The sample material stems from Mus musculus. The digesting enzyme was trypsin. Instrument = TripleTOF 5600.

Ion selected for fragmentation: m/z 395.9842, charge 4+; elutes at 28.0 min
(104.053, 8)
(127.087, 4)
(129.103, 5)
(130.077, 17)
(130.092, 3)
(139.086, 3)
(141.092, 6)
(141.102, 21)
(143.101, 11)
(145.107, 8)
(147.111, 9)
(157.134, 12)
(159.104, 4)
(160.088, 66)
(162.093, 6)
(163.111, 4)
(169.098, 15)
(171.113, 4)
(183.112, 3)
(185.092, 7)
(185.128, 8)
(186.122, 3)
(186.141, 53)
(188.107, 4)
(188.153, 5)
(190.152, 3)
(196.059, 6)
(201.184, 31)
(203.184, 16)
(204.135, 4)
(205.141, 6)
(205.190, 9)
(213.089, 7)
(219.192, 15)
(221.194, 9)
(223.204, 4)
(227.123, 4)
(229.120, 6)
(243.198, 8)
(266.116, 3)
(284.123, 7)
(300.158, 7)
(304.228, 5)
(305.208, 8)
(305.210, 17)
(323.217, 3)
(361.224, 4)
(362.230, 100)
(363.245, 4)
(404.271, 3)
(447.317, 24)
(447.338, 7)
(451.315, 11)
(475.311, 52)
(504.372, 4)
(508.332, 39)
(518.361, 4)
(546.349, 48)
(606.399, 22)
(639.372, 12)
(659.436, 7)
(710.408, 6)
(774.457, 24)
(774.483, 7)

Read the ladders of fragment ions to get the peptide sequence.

Taking the precursor at m/z 395.9842 with its charge of 4+, we get a neutral mass of 1579.908 Da.

y-ion series, C-terminus onward, starting at 19.018 (water plus a proton):
y1 451.315: +432.297 = K(+304.21)
y2 508.332: +57.017 = G
y3 639.372: +131.040 = M
y4 710.408: +71.036 = A
From the final y ion to the full peptide (MH+): 870.51 = an unresolved gap

In the b series, reading runs from the N-terminus and begins at a proton (1.007):
b1 362.230: +361.223 = G with the terminal +304.21
b2 475.311: +113.081 = L/I
b3 546.349: +71.038 = A
b4 659.436: +113.087 = L/I
b5 774.457: +115.021 = D

The complement of y 710.408 lies 97.06 from b 774.457: P

The matching peptide is (+304.21)-GIALDPAMGK(+304.21); 1579.922 Da is its calculated mass. The steps do not tell L from I, so the letters chosen there are not shown by the ladders.

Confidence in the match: 99%
Labelled peaks: [(362.230, "b1"), (475.311, "b2"), (546.349, "b3"), (508.332, "y2"), (774.457, "b5"), (447.317, "a2"), (639.372, "y3"), (451.315, "y1"), (104.053, "imm(M)"), (305.208, "tag ion"), (284.123, "int(DPA)"), (659.436, "b4"), (710.408, "y4")]